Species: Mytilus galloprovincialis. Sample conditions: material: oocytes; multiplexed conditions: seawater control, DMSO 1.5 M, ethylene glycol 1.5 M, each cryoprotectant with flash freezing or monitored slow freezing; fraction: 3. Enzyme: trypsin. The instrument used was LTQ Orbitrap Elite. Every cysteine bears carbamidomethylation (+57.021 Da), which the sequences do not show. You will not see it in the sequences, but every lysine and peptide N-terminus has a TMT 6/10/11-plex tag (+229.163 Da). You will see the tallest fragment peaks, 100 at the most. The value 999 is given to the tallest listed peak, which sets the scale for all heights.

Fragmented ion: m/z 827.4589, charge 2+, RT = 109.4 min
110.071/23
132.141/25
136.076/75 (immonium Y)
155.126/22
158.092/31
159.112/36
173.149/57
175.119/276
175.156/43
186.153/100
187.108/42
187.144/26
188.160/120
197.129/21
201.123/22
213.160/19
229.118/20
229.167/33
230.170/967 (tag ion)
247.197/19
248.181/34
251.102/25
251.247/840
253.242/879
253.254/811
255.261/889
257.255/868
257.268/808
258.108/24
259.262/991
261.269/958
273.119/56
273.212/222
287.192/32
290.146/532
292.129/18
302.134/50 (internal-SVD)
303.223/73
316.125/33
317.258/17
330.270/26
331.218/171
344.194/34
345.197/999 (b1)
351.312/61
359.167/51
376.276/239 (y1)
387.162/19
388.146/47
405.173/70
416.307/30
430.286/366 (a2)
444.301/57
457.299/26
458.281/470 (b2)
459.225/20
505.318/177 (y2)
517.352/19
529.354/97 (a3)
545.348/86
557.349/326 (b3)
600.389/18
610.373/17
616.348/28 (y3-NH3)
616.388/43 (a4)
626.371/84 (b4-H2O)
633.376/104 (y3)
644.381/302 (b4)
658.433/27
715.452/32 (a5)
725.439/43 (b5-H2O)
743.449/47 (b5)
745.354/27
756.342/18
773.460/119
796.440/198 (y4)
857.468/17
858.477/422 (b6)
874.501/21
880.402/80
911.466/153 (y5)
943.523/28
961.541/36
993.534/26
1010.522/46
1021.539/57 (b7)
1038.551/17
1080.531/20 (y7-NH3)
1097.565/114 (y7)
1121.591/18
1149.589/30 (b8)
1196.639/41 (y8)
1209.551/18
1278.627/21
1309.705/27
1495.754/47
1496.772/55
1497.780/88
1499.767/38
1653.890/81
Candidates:
1. DIVSVDYQEK (secure)
Modified residues: only the fixed ones | Precursor error: +0.3 ppm | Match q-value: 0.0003 | Stretches of unproven order: none